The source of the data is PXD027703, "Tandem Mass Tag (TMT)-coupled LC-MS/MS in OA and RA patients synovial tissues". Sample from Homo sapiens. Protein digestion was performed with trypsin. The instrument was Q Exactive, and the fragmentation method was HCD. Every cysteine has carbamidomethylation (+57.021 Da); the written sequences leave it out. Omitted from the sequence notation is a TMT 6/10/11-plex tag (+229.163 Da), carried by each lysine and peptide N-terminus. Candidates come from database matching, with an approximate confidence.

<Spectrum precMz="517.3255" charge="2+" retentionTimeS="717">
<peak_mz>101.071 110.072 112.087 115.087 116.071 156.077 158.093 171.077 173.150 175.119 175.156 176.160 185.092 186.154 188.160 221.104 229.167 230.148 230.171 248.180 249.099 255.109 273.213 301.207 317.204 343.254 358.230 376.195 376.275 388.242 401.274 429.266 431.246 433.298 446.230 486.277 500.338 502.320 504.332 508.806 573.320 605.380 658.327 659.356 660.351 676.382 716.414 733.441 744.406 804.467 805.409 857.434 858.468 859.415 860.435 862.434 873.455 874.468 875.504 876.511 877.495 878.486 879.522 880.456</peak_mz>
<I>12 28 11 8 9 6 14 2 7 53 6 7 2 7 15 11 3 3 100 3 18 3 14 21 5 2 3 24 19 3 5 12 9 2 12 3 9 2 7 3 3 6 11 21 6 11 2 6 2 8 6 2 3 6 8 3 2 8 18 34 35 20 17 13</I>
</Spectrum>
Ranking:
  AGATAGK (prob. 90%)
PTMs: only the fixed ones; Chemical formula: C39[13C]8H82N10[15N]2O13; Theoretical neutral mass: 1032.6333 Da; Bonds covered: 6 of 6; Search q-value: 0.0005; From protein: Histone H1.3 (H1-3, P16402); Protein positions: 27-33; Taxon: Homo sapiens; Measured neutral mass: 1032.636 Da
Fragment matches: tag ion at 230.171; a1 at 273.213; b1 at 301.207; b2 at 358.230; y1 at 376.275; a3 at 401.274; b3 at 429.266; y2 at 433.298; y3 at 504.332; p-NH3++ at 508.806; y4 at 605.380; y6-NH3 at 716.414; y6 at 733.441